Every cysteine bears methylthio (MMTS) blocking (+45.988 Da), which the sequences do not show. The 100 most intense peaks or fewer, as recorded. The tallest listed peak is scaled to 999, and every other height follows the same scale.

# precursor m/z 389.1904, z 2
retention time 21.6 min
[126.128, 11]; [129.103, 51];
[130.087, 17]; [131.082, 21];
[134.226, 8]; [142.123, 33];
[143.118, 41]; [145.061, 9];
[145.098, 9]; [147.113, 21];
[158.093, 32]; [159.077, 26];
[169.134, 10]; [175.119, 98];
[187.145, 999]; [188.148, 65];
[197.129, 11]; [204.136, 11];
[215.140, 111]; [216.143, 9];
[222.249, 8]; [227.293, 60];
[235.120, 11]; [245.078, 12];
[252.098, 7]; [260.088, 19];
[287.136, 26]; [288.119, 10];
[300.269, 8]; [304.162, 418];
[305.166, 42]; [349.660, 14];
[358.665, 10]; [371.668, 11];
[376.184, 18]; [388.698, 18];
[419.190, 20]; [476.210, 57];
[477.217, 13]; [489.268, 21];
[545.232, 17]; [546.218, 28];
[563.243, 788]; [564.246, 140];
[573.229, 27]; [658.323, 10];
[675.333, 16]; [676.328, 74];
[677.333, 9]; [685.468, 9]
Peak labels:
  175.119 y1
  304.162 y2
  419.190 y3
  476.210 y4
  563.243 y5
  676.328 y6
  215.140 b2
  158.093 y1-NH3
  287.136 y2-NH3
  545.232 y5-H2O
  546.218 y5-NH3
  658.323 y6-H2O
  197.129 b2-H2O
  187.145 a2
  145.061 internal-SG
  245.078 internal-DE
  260.088 internal-SGD
  188.148 a2 isotope
  216.143 b2 isotope
  305.166 y2 isotope
  477.217 y4 isotope
  564.246 y5 isotope
  677.333 y6 isotope
Best match: TLSGDER, 0.99
Modified residues: none
Formula: C30H52N10O14
Precursor mass error: -0.3 ppm
Share of listed intensity explained: 86%
Bonds covered: 6 of 6
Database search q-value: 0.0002
Order taken from the database: none

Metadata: Organism of origin: Arabidopsis thaliana. The sample: strain: Col-0; material: seedlings, 7-day-old; extract: streptavidin pull-down of biotinylated proteins, on-bead trypsin digest. Digestion protease: trypsin. Spectra were recorded on Orbitrap Exploris 480 using HCD fragmentation.